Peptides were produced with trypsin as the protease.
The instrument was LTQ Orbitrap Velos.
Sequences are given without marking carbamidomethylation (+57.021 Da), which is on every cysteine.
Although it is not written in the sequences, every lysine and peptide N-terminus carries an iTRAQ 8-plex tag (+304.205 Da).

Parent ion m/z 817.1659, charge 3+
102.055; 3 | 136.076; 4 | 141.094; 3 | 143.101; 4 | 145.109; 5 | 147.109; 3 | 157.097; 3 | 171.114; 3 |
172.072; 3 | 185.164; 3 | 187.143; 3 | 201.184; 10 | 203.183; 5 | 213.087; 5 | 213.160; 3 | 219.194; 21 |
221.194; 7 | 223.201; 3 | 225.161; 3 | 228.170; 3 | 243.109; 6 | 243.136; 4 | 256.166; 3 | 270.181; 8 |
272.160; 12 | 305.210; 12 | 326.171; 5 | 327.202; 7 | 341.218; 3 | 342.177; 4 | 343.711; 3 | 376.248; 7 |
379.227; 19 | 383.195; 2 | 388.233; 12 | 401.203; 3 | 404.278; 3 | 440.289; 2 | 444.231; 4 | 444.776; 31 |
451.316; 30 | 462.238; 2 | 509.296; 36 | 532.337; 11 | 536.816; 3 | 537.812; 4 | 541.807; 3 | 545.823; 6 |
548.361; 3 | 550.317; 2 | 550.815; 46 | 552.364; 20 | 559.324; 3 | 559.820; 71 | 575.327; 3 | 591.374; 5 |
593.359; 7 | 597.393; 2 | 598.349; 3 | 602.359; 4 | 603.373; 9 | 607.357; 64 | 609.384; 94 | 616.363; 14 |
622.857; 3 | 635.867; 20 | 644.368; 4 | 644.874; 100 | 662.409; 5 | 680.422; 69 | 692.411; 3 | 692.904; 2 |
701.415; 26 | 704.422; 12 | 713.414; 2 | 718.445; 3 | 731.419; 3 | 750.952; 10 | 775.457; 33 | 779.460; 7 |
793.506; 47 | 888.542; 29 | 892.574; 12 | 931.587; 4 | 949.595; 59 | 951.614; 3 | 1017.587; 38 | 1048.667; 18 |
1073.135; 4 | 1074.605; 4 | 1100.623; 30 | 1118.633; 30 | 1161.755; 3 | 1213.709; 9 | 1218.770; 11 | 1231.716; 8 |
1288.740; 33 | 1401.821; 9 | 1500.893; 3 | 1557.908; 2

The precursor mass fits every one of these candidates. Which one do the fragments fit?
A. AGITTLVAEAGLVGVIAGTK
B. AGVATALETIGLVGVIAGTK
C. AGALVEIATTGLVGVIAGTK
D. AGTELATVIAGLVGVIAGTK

Answer: B

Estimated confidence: 0.99
Interpreted peaks: y3 at 609.384; y4 at 680.422; y7 at 949.595; y5 at 793.506; b8 at 1017.587; b6 at 775.457; b11 at 1288.740; y1 at 451.316; b9-H2O at 1100.623; b9 at 1118.633; b7 at 888.542; y2 at 552.364; y8 at 1048.667; tag ion at 305.210; internal VAT at 272.160; b5 at 704.422; y6 at 892.574; y10 at 1218.770; b3 at 532.337; b10-H2O at 1213.709; b4 at 603.373; b12 at 1401.821; internal GLV at 270.181; b10 at 1231.716; internal GLVG at 327.202; b1 at 376.248; y3-H2O at 591.374; y4-H2O at 662.409; y7-H2O at 931.587; internal LV at 213.160; imm E at 102.055; internal GVIA at 341.218; internal LV-CO at 185.164; b13 at 1500.893; y9 at 1161.755; internal VA at 171.114; internal ETIG at 401.203; internal VGV at 256.166; internal GV at 157.097; b14 at 1557.908